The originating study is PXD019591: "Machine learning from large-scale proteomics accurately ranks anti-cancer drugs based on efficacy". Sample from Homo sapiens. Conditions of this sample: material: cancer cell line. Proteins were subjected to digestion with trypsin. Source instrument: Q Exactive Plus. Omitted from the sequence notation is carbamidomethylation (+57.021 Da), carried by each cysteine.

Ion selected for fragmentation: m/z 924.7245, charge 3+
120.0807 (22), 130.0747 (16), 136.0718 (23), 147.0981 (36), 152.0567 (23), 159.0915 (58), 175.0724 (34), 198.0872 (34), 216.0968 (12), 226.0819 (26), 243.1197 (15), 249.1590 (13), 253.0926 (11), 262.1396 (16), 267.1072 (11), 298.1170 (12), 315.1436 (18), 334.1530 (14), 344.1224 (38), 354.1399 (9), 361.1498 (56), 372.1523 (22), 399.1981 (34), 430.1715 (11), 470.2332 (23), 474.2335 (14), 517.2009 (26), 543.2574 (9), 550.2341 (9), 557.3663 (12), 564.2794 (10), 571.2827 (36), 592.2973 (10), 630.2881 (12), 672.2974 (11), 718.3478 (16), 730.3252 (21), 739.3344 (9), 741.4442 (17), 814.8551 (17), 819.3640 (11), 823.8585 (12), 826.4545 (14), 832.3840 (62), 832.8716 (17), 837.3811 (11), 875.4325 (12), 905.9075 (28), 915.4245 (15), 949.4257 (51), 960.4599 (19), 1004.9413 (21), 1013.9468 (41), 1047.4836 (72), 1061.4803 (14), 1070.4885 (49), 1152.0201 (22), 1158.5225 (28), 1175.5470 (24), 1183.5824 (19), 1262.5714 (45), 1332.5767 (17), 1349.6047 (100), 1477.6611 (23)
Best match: SSS[Phospho]QYIESFWQSSQSQNFTAHDK
Certainty: 0.75
Lower-ranked matches: SS[Phospho]SQYIESFWQSSQSQNFTAHDK, probability 0.15; S[Phospho]SSQYIESFWQSSQSQNFTAHDK, probability 0.05
The fragments leave the site open.
Taxon: Homo sapiens
Explained peaks (best match): 1349.6047 = y12, 1047.4836 = y9, 832.3840 = y7, 159.0915 = immonium W, 949.4257 = y16(2+), 1070.4885 = y18(2+), 1262.5714 = y11, 1013.9468 = y17(2+), 571.2827 = y5, 198.0872 = internal-QS-H2O, 399.1981 = y3, 175.0724 = b2, 1158.5225 = y10-NH3, 905.9075 = y15(2+), 1175.5470 = y10, 1477.6611 = y13, 470.2332 = y4, 372.1523 = b4-H3PO4, 1152.0201 = y19(2+), 120.0807 = immonium F, 1004.9413 = y17-H2O(2+), 730.3252 = y13-H2O(2+), 960.4599 = y8, 315.1436 = internal-WQ, 1332.5767 = y12-NH3, 262.1396 = y2, 718.3478 = y6, 1061.4803 = y18-H2O(2+), 334.1530 = internal-FW, 823.8585 = y14-NH3(2+), 216.0968 = internal-QS, 253.0926 = internal-HD, 739.3344 = y13(2+)